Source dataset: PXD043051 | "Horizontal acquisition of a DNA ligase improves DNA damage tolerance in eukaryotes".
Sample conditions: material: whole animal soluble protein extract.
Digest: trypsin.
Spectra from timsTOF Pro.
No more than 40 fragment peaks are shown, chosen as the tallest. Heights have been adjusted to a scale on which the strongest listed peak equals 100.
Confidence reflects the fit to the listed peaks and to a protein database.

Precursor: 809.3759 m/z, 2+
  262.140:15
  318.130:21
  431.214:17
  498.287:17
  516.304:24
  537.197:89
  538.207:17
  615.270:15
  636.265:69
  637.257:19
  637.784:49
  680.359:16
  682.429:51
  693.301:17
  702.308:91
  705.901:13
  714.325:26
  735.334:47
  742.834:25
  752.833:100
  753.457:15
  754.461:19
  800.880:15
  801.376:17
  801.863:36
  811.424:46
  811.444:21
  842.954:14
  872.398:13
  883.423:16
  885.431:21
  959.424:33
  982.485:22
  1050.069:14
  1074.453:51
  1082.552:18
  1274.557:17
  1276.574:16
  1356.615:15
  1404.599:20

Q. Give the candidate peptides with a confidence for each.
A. ITESLDSHVVC(cam)DDK
Conf.: 99%

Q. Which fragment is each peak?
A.
262.140: y2
318.130: internal TES
431.214: b4
537.197: y4
636.265: y5
637.784: y11^2+
693.301: y12-H2O^2+
702.308: y12^2+
735.334: y6
752.833: y13^2+
872.398: y7
883.423: b8
959.424: y8
982.485: b9
1074.453: y9
1274.557: y11
1356.615: b12